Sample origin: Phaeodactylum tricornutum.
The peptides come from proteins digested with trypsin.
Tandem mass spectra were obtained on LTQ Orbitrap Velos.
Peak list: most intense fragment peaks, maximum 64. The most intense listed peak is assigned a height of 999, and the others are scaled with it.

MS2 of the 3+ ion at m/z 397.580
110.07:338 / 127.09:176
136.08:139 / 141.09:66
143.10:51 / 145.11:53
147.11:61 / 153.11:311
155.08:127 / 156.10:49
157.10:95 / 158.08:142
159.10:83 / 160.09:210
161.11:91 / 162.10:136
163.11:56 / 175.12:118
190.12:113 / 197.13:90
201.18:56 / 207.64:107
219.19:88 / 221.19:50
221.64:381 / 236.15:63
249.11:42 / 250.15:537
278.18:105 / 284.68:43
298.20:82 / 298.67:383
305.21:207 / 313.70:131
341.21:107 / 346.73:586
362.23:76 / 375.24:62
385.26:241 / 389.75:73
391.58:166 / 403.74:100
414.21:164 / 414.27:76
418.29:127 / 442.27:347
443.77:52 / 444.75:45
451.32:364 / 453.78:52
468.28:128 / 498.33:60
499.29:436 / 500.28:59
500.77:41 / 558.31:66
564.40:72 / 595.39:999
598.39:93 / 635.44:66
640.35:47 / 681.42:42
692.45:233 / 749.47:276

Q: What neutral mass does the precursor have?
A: Subtract 1.00728 from the m/z and multiply the result by 3: 1189.718 Da.

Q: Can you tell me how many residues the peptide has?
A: 8 residues.

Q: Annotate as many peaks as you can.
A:
ion	m/z
immonium H	110.07
int. GP-CO	127.09
int. GP	155.08
y1	175.12
b1++	221.64
b2++	250.15
y5++	298.20
b3++	298.67
intact tag	305.21
y6++	346.73
y7++	375.24
y3	385.26
prec-H2O+++	391.58
b5++	403.74
a1	414.27
b1	442.27
y4	498.33
b2	499.29
y5	595.39
y6	692.45
y7	749.47

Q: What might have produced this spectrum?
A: {"[iTRAQ8plex]-HGPPLPLR": "98%"}

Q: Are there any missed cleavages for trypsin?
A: Zero missed sites.